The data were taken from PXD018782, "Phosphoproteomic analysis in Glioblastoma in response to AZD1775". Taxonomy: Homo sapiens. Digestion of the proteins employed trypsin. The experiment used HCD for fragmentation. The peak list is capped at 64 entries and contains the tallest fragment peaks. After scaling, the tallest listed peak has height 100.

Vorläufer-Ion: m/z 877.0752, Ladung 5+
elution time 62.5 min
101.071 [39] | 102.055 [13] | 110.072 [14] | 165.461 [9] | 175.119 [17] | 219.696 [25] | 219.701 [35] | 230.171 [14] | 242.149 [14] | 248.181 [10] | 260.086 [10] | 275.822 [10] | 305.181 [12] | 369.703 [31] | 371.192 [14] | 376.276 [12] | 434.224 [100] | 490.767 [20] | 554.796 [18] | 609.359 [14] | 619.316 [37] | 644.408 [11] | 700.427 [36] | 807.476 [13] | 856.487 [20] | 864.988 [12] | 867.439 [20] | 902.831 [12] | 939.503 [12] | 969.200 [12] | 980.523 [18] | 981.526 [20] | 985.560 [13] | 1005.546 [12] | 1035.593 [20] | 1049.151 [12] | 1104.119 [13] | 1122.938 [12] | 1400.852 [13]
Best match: (tmt)-LHEEEIQELQAQIQEQHVQIDVDVSK(tmt)PDLTAALR
Probability correct: 0.90
Modified residues: a TMT 6/10/11-plex tag on the N-terminus and a TMT 6/10/11-plex tag on K26; Elemental formula: C185[13C]8H316N50[15N]2O63; Monoisotopic mass: 4380.3331 Da; Intensity explained: 69%; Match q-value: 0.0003; Protein match: Vimentin (VIM, P08670)
Peak annotations: {"imm Q": 101.071, "imm E": 102.055, "imm H": 110.072, "y(1)": 175.119, "intact tag": 230.171, "internal IQ": 242.149, "b(3)^2": 305.181, "b(4)^2": 369.703, "internal EIQ": 371.192, "b(5)^2": 434.224, "b(6)^2": 490.767, "b(7)^2": 554.796, "b(3)": 609.359, "b(8)^2": 619.316, "y(6)": 644.408, "y(11)^2": 700.427, "y(13)^2": 807.476, "y(8)": 856.487, "y(14)^2": 864.988, "b(5)": 867.439, "b(6)": 980.523, "b(6)+i": 981.526, "y(16)^2": 985.560}